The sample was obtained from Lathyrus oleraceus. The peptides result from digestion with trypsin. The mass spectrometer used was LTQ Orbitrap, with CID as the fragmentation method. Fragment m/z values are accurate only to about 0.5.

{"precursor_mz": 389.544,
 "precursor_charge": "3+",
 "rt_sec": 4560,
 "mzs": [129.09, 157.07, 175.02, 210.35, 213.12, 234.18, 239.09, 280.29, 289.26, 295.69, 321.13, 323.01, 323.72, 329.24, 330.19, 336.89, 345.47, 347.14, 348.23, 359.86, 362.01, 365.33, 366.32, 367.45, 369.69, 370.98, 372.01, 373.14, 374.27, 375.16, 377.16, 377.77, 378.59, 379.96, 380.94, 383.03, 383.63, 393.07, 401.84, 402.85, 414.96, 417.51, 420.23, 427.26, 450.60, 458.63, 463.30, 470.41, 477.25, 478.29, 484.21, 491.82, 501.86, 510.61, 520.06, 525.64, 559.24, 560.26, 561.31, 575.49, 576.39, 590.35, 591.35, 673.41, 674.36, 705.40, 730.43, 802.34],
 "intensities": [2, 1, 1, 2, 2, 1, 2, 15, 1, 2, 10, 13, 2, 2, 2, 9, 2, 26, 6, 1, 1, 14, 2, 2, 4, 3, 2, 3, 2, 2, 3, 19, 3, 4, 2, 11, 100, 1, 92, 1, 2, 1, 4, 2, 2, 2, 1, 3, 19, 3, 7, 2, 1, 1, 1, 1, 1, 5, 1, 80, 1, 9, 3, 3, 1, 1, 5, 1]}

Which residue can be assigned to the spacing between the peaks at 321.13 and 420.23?
Gap of 99.10 observed, consistent with residue mass 99.07 for valine (V).

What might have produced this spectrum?
QVHPDIGVSSK
Reliability: very high

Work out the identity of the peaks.
383.63 -> parent-H2O+++, 401.84 -> y8++, 347.14 -> b3-H2O+ or y10+++, 477.25 -> y5+, 280.29 -> b5-H2O++, 365.33 -> b7-H2O++ or b3+, 321.13 -> y3+, 336.89 -> b6-H2O++, 590.35 -> y6+, 560.26 -> b5-NH3+, 420.23 -> y4+, 478.29 -> y5+ isotope, 470.41 -> y9++, 591.35 -> y6+ isotope, 129.09 -> y1-H2O+, 239.09 -> y5++, 561.31 -> b5-NH3+ isotope

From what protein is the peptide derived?
Histone H2B (KIW84_032849, A0A9D5AZ80, Pisum sativum), residues 95 to 105; number of other genes with the same peptide: 3.

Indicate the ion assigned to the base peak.
m/z 383.63 is parent-H2O+++: the whole peptide after loss of water.

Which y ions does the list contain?
y3, y4, y5, y6, y8 and y9.

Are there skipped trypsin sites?
No site was missed.